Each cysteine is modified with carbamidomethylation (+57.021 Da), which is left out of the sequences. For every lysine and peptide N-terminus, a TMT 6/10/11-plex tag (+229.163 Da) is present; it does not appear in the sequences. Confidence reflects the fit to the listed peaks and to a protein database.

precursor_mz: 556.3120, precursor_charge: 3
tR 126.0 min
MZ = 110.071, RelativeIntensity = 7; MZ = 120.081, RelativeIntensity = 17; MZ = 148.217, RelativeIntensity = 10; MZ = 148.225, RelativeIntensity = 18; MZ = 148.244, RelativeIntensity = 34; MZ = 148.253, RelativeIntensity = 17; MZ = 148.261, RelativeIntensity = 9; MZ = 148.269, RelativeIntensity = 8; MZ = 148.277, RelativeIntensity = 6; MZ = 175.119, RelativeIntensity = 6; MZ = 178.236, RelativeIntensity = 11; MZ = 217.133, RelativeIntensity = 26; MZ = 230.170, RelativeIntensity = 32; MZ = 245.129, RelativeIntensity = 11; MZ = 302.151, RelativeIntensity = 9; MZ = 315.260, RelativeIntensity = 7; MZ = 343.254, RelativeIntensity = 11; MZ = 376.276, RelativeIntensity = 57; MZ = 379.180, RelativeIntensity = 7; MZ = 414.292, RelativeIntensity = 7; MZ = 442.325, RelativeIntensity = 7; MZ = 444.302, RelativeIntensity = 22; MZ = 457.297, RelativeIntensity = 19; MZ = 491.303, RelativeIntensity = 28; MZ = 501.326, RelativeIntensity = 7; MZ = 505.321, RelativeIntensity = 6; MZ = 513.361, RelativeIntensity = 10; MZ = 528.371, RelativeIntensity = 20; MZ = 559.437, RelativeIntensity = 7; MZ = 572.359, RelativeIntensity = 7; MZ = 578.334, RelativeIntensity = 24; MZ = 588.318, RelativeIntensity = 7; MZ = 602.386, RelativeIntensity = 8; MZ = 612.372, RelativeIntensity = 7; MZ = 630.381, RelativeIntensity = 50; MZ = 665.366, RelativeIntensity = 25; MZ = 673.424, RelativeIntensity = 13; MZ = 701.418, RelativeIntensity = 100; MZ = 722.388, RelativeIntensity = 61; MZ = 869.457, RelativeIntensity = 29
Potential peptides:
#1 ITWAPFGSSDK (99%)
Mass error: +0.6 ppm
Backbone bonds with an ion: 10 of 10
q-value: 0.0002
Protein match: Collagen type XII alpha 1 chain (COL12A1, A0ABI7XGY5)
Residues: 1686-1696
Organism: Felis catus
Neutral mass: 1665.914 Da
Assigned peaks: 120.081 = Imm-F, 217.133 = PF-CO internal, 230.170 = intact tag, 245.129 = PF internal, 302.151 = PFG internal, 315.260 = a1, 343.254 = b1, 376.276 = y1, 444.302 = b2, 491.303 = y2, 578.334 = y3, 602.386 = a3, 612.372 = b3-H2O, 630.381 = b3, 665.366 = y4, 673.424 = a4, 701.418 = b4, 722.388 = y5, 869.457 = y6

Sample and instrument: Organism of origin: Felis catus. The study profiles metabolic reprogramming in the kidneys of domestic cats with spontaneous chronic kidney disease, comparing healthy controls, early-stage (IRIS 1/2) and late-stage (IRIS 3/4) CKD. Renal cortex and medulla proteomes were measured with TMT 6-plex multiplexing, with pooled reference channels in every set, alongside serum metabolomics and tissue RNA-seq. Conditions of this sample: material: kidney medulla. Digestion protease: trypsin. Tandem mass spectra were obtained on Orbitrap Fusion Lumos.